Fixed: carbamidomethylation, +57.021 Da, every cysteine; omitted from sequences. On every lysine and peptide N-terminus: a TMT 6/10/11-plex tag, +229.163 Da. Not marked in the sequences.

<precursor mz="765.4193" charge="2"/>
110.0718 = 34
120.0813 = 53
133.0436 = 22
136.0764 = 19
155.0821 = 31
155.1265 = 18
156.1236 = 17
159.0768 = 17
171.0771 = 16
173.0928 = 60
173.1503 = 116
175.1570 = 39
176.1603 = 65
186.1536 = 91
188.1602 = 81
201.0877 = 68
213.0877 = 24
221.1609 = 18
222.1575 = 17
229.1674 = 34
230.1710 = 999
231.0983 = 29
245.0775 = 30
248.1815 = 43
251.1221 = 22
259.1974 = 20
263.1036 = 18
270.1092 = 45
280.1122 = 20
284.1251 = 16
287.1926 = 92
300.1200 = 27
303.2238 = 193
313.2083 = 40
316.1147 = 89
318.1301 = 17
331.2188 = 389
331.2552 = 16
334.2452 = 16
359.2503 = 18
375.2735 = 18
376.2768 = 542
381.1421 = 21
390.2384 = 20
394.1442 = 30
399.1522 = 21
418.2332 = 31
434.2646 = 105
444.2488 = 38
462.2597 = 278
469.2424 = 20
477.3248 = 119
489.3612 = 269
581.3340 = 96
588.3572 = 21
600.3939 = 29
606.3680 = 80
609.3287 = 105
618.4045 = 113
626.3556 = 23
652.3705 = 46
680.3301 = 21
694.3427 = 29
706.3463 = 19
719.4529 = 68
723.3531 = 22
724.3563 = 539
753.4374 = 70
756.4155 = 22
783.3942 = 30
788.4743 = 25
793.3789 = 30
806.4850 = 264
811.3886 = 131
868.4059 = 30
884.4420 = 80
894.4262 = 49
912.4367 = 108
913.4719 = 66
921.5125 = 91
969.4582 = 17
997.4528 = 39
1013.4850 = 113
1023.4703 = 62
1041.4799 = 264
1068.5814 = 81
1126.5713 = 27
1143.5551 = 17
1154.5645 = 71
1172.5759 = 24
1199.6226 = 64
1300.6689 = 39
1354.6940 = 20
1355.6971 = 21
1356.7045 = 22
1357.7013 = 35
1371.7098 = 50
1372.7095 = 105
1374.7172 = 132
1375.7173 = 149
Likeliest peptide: TMFN(+0.98)STEIK
Match confidence: very strong, 99%
Alternative assignments: none in contention
Modifications: deamidation on N4; Molecular formula: C62[13C]8H114N12[15N]2O21S; Calculated monoisotopic mass: 1528.8213 Da; Precursor mass error: +1.8 ppm; Matched intensity: 68%; Backbone bonds with an ion: 8 of 8; Taxon: Mus musculus; Observed mass: 1528.824 Da; Order not fixed by the main ion series: none
Fragment assignments:
120.08: imm(F)
213.09: int TE-H2O
230.17: intact tag
231.10: int TE
263.10: int FN(+0.98)
300.12: int STE-H2O
303.22: a1
318.13: int STE
331.22: b1
359.25: y1-NH3
376.28: y1
394.14: int MFN(+0.98)
434.26: a2
444.25: b2-H2O
462.26: b2
489.36: y2
581.33: a3
600.39: y3-H2O
609.33: b3
618.40: y3
706.35: b4-H2O
719.45: y4
724.36: b4
756.42: prec-H2O^2
783.39: a5
788.47: y5-H2O
793.38: b5-H2O
806.49: y5
811.39: b5
884.44: a6
894.43: b6-H2O
912.44: b6
921.51: y6
1013.49: a7
1023.47: b7-H2O
1041.48: b7
1068.58: y7
1126.57: a8
1154.56: b8
1199.62: y8

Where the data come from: Species: Mus musculus. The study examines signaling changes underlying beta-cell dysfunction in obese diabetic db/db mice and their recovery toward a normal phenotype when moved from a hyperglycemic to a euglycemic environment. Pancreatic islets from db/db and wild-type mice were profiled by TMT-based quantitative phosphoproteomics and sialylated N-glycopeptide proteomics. Sample conditions: strain: C57BL/6J; material: pancreatic islets.